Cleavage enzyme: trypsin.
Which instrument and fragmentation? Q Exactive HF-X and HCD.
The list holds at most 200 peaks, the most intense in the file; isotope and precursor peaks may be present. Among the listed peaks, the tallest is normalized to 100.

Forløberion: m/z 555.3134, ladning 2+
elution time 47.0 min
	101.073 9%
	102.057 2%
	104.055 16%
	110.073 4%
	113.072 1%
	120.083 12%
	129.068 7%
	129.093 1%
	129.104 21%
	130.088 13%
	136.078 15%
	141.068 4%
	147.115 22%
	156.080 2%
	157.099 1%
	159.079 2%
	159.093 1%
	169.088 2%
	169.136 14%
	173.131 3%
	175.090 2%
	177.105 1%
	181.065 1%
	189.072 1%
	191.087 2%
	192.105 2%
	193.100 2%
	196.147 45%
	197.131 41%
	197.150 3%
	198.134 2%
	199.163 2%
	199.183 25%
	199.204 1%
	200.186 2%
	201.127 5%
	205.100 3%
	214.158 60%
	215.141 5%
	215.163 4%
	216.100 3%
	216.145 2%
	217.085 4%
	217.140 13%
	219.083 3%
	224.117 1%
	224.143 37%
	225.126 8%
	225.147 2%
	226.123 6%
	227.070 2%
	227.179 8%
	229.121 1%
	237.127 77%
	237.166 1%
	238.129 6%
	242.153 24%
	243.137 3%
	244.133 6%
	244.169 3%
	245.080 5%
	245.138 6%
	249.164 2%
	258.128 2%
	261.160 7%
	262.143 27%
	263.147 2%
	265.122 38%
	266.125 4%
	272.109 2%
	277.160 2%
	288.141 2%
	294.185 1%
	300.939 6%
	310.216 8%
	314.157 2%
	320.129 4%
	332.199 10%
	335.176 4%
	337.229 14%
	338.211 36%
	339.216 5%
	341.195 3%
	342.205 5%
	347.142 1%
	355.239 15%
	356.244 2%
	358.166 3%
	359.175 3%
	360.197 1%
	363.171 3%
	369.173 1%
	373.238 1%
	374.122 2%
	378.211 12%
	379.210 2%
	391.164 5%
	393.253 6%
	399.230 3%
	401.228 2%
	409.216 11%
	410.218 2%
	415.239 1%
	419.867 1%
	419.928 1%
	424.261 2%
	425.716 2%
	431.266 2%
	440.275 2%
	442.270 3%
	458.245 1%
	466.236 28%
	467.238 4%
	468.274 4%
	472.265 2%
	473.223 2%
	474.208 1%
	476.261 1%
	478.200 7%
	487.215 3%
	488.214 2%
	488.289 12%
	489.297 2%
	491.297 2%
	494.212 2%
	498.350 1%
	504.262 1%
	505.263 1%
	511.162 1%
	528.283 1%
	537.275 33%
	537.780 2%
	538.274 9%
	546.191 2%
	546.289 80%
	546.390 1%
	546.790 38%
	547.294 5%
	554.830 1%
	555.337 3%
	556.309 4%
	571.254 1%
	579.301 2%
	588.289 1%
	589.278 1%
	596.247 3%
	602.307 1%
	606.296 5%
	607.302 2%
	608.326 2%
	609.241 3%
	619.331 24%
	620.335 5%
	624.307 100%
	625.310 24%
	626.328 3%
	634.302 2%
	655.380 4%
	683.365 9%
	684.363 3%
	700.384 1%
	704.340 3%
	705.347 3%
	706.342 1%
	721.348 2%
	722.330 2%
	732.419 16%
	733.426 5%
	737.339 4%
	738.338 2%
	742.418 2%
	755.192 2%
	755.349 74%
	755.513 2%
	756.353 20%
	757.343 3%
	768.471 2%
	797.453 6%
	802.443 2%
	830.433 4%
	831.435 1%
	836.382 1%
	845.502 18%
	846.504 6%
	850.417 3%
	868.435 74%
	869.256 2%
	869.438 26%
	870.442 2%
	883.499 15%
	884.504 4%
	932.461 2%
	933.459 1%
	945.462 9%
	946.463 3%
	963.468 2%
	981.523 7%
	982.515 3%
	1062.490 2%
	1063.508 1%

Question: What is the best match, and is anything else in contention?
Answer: TYLIMGVANK
Reliability: 0.99

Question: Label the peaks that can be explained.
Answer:
104.055 imm. M
129.104 y1-H2O
130.088 y1-NH3
136.078 imm. Y
147.115 y1
237.127 a2
238.129 a2 isotope
244.133 y2-NH3
261.160 y2
265.122 b2
266.125 b2 isotope
288.141 internal-MGV
332.199 y3
360.197 b3-H2O
378.211 b3
401.228 internal-IMGV
431.266 y4
488.289 y5
489.297 y5 isotope
491.297 b4
602.307 y6-NH3
619.331 y6
620.335 y6 isotope
732.419 y7
733.426 y7 isotope
845.502 y8
846.504 y8 isotope
Likely interfering peptide: QLLMSAGFDK, 2+, precursor 555.30. Ions: b2 242.153, y2 262.143, b3 355.239, y3 409.216, y4 466.236, y5 537.275, y6 624.307, y7 755.349, y8 868.435, b9 963.468, y9 981.523